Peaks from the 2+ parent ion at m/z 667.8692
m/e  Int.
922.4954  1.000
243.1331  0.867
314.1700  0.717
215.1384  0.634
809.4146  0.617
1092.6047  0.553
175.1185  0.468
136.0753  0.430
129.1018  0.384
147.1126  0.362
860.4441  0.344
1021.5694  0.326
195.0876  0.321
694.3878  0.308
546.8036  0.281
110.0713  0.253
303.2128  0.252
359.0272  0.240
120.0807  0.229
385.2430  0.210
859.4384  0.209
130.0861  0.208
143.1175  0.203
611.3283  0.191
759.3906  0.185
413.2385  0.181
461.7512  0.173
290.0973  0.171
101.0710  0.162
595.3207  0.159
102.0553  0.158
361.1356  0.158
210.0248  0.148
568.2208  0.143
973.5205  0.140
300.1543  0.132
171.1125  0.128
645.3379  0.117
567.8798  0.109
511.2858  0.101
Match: LEAVLDVYEKR
Reliability: very high
PTMs: none | Formula: C60H99N15O19 | Mass error: -0.2 ppm | Protein match: glutathione transferase (AXG93_412s1020, A0A176VP93) | Organism: Marchantia polymorpha | Stretches of unproven order: Y8-E9
Ion assignments: Imm-E (102.0553); Imm-Y (136.0753); internal AV-CO (143.1175); internal AV (171.1125); y1 (175.1185); a2 (215.1384); b2 (243.1331); internal EAV (300.1543); y2 (303.2128); b3 (314.1700); a4 (385.2430); b4 (413.2385); y7++ (461.7512); y8++ (511.2858); y9++ (546.8036); y4 (595.3207); y10++ (611.3283); y5 (694.3878); y6 (809.4146); y7 (922.4954); y8 (1021.5694); y9 (1092.6047)

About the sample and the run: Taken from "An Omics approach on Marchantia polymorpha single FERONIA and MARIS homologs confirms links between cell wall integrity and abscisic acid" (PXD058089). The specimen is from Marchantia polymorpha. Sample conditions: run type: fraction series; material: thallus with rhizoids; pooled conditions: Tak-1, Tak-2, Mpfer-1, Mpmri-1; extract: strong cation exchange fractionation; fraction: SCX fraction 8. enzyme=trypsin. Peptides were fragmented with HCD and the spectra were recorded on Q Exactive Plus.